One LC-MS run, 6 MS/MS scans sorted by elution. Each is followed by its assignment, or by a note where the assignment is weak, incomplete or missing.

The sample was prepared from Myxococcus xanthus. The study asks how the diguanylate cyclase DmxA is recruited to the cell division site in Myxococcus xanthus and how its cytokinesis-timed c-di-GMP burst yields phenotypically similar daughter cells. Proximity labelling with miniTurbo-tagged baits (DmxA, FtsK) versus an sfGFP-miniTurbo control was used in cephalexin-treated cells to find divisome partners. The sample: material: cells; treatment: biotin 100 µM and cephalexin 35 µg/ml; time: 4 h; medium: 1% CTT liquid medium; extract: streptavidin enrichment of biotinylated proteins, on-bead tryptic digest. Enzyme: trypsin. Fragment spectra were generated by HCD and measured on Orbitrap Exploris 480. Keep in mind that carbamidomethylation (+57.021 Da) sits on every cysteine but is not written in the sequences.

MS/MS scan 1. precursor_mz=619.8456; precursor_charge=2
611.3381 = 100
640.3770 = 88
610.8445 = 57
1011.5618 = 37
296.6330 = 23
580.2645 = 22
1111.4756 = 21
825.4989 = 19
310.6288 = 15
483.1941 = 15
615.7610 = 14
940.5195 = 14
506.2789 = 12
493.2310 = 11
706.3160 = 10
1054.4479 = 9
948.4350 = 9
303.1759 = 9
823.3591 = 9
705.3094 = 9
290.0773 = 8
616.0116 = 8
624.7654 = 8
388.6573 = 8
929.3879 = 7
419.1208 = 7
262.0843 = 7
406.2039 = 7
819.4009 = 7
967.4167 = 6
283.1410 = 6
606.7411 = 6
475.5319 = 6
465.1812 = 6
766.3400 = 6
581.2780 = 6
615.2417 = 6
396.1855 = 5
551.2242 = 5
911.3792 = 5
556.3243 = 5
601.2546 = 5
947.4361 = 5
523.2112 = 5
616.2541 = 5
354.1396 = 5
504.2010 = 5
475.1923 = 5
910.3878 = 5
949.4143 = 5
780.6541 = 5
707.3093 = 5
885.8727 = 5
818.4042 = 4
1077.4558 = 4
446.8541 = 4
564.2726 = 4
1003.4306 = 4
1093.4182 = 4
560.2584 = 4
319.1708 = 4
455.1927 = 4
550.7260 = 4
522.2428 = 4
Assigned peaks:
m/z 640.3770: y6+
m/z 825.4989: y8+
m/z 940.5195: y9+
m/z 1011.5618: y10+
m/z 506.2789: y10++
m/z 396.1855: b4-H2O+
m/z 610.8445: parent-H2O++
m/z 611.3381: parent-NH3++
Call: QVADGKPGPITR (confidence 0.90)
Monoisotopic mass: 1237.6779 Da; Cleavages seen: 4 of 11; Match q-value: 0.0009
Probably co-isolated: HGSGSGHSSSYGQHGSGSGWSSSSGR, 4+, precursor 620.01. Ions: y3+ 319.1708, y4+ 406.2039, b6+ 483.1941, y6+ 580.2645, y10+ 967.4167, y11+ 1054.4479, y12+ 1111.4756

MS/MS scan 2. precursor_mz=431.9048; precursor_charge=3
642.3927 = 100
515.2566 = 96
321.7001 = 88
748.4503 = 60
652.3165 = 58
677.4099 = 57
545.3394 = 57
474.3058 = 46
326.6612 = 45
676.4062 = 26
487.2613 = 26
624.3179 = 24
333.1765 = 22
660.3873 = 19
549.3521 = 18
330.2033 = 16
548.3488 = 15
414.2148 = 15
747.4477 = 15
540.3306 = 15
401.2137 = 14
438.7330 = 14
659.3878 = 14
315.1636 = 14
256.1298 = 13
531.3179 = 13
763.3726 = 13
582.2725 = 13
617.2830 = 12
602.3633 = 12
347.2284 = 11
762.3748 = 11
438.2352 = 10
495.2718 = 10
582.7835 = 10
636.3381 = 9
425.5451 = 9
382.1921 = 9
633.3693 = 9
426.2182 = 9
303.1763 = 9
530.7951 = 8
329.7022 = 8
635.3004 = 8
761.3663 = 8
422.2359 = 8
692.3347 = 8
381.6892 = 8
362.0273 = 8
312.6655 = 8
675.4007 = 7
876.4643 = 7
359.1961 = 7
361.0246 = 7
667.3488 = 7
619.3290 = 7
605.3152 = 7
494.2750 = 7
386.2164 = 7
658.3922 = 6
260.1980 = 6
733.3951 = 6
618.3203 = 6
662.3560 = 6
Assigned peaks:
m/z 474.3058: y4+
m/z 545.3394: y5+
m/z 642.3927: y6+
m/z 321.7001: y6++
m/z 386.2164: b4+
m/z 515.2566: b5+
m/z 652.3165: b6+
m/z 326.6612: b6++
m/z 487.2613: a5+
m/z 624.3179: a6+
m/z 256.1298: internal PAS
Call: RAASEHPASVLR (confidence 0.90)
Monoisotopic mass: 1292.6949 Da; Cleavages seen: 5 of 11; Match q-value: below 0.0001

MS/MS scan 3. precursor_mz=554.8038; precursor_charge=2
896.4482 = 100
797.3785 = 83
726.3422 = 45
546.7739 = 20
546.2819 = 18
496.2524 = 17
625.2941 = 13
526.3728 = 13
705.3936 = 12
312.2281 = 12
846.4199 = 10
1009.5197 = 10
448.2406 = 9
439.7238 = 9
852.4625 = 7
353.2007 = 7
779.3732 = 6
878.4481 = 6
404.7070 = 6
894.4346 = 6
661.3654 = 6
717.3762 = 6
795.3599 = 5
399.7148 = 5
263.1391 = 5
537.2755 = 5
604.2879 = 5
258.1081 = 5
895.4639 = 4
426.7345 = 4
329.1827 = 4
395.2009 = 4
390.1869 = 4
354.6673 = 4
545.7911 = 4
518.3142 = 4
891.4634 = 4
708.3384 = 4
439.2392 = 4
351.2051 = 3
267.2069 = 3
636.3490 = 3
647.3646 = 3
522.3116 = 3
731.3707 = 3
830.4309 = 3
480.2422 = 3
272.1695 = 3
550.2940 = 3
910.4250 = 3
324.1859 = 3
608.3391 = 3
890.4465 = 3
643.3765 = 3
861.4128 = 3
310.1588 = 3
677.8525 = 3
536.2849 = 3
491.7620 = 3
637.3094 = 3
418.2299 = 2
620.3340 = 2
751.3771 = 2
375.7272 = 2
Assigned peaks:
m/z 395.2009: y3+
m/z 496.2524: y4+
m/z 625.2941: y5+
m/z 726.3422: y6+
m/z 797.3785: y7+
m/z 896.4482: y8+
m/z 312.2281: b3+
m/z 354.6673: y6-H2O++
m/z 779.3732: y7-H2O+
m/z 390.1869: y7-H2O++
m/z 439.7238: y8-H2O++
Call: VLVATETGYR (confidence 0.99)
Monoisotopic mass: 1107.5924 Da; Cleavages seen: 6 of 9; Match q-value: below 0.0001

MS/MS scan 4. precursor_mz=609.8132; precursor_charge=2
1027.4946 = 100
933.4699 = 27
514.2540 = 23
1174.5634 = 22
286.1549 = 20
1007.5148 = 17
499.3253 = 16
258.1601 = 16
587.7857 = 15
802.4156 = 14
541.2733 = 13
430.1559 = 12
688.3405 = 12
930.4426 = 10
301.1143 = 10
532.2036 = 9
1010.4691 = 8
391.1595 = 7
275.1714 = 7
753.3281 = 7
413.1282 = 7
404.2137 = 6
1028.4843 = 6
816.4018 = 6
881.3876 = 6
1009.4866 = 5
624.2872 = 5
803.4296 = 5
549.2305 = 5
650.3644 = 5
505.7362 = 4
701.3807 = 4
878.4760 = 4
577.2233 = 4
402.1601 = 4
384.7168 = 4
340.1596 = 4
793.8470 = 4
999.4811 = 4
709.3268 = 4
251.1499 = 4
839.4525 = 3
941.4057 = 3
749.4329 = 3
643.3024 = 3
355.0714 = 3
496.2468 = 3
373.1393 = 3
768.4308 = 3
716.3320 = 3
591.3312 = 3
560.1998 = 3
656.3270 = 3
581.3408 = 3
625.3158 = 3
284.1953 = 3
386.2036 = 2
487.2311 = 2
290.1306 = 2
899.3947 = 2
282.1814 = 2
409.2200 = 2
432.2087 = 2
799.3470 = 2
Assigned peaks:
m/z 499.3253: y5+
m/z 701.3807: y7+
m/z 933.4699: y9+
m/z 286.1549: b2+
m/z 799.3470: b7-H2O+
m/z 258.1601: a2+
Call: VWMTSDPALAK (confidence 0.90)
Monoisotopic mass: 1217.6114 Da; Cleavages seen: 3 of 10; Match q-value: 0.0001
Probably co-isolated: LIGENEFPNQFHEGAK, 3+, precursor 610.63. Ions: y3+ 275.1714, b3+ 284.1953, y4+ 404.2137, y5+ 541.2733, b6+ 656.3270, y6+ 688.3405, y7+ 816.4018, y8+ 930.4426, y9+ 1027.4946, y10+ 1174.5634

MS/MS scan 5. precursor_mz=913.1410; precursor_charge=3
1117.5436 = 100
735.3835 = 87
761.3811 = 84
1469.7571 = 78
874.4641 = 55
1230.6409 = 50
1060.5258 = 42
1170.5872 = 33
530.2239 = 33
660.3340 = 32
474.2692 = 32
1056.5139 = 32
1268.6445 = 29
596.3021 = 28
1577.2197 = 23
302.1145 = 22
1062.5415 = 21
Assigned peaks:
m/z 474.2692: y4+
m/z 660.3340: y6+
m/z 761.3811: y7+
m/z 874.4641: y8+
m/z 1060.5258: y10+
m/z 1117.5436: y11+
m/z 1230.6409: y12+
m/z 1469.7571: y15+
m/z 735.3835: y15++
m/z 530.2239: b4+
m/z 1056.5139: b9+
m/z 1268.6445: b11+
m/z 302.1145: internal WD
Call: DLWDVQADILVPAALGGEITADVAER (confidence 0.90)
Monoisotopic mass: 2736.3970 Da; Cleavages seen: 10 of 25; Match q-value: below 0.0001

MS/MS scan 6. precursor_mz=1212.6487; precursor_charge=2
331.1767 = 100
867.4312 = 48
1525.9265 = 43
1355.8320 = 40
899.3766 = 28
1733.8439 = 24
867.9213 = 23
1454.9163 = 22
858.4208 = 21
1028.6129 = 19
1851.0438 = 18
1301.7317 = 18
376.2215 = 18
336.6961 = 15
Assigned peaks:
m/z 376.2215: y4+
m/z 1028.6129: y10+
m/z 1355.8320: y13+
m/z 1454.9163: y14+
m/z 1525.9265: y15+
m/z 899.3766: b8+
m/z 1851.0438: y18-NH3+
Call: DPQTDENVAVTLLQNVIVVATGK (confidence 0.60)